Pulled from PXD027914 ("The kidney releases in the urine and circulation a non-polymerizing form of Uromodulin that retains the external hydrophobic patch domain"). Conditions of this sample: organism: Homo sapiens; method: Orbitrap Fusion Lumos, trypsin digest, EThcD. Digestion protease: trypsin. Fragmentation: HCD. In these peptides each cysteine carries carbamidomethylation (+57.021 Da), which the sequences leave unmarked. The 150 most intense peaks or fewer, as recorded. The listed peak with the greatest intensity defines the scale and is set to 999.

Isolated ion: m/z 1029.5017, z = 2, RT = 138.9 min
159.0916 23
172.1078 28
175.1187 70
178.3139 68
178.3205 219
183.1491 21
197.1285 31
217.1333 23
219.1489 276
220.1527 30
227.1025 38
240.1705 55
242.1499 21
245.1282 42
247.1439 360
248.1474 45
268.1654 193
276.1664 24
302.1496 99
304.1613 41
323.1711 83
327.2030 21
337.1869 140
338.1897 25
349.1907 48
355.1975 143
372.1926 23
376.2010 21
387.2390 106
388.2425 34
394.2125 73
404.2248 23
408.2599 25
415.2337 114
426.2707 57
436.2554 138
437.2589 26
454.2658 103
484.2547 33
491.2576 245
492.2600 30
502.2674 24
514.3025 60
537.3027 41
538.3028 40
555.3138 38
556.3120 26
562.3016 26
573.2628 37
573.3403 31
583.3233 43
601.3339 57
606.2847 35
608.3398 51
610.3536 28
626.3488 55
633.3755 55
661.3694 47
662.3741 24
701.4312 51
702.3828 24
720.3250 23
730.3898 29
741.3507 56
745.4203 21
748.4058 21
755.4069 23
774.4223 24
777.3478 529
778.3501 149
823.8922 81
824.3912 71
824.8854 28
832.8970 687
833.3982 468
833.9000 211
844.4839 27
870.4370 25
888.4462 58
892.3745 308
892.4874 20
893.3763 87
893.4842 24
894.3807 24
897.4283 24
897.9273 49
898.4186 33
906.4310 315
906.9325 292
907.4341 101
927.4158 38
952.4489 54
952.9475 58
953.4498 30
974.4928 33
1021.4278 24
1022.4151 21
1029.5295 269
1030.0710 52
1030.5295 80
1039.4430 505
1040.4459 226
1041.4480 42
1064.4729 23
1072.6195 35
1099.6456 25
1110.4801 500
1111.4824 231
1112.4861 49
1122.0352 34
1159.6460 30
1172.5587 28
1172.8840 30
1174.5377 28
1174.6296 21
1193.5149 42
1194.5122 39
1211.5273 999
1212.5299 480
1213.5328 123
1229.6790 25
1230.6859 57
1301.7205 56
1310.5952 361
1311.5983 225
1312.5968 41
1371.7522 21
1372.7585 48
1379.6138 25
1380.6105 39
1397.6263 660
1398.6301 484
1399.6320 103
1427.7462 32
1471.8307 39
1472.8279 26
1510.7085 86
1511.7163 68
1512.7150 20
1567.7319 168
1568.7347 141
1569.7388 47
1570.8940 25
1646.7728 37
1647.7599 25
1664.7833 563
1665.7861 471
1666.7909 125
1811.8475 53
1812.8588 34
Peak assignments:
  175.1187 y1
  276.1664 y2
  404.2248 y3
  606.2847 y5
  720.3250 y6
  777.3478 y7
  892.3745 y8
  1039.4430 y9
  1110.4801 y10
  1211.5273 y11
  1310.5952 y12
  1397.6263 y13
  1510.7085 y14
  1664.7833 y16
  832.8970 y16^2
  1811.8475 y17
  906.4310 y17^2
  247.1439 b2
  394.2125 b3
  661.3694 b6
  748.4058 b7
  1567.7319 b15
  1021.4278 y9-18
  1022.4151 y9-17
  1193.5149 y11-18
  1379.6138 y13-18
  1380.6105 y13-17
  1646.7728 y16-18
  823.8922 y16-18^2
  897.4283 y17-18^2
  376.2010 b3-18
  730.3898 b7-18
  219.1489 a2
  633.3755 a6
  217.1333 internal FP-28
  245.1282 internal FP
  268.1654 internal PGL
  302.1496 internal FPG
  355.1975 internal PGLS
  415.2337 internal FPGL
  454.2658 internal PGLSV
  555.3138 internal PGLSVT
  220.1527 a2 M+1
  248.1474 b2 M+1
  556.3120 internal PGLSVT M+1
  662.3741 b6 M+1
  778.3501 y7 M+1
  824.3912 y16-18^2 M+1
  824.8854 y16-18^2 M+2
  833.3982 y16^2 M+1
  833.9000 y16^2 M+2
  893.3763 y8 M+1
  894.3807 y8 M+2
  897.9273 y17-18^2 M+1
  906.9325 y17^2 M+1
  907.4341 y17^2 M+2
  1040.4459 y9 M+1
  1041.4480 y9 M+2
  1111.4824 y10 M+1
  1112.4861 y10 M+2
  1194.5122 y11-18 M+1
  1212.5299 y11 M+1
  1213.5328 y11 M+2
  1311.5983 y12 M+1
  1312.5968 y12 M+2
  1398.6301 y13 M+1
  1399.6320 y13 M+2
  1511.7163 y14 M+1
  1512.7150 y14 M+2
  1568.7347 b15 M+1
  1569.7388 b15 M+2
  1665.7861 y16 M+1
  1666.7909 y16 M+2
  1812.8588 y17 M+1
Peptide candidates:
1. FVFPGLSVTAFDGNDSQTR [99%]
Modified residues: none; Formula: C92H136N24O30; Precursor mass error: +1.7 ppm; Backbone bonds with an ion: 16 of 18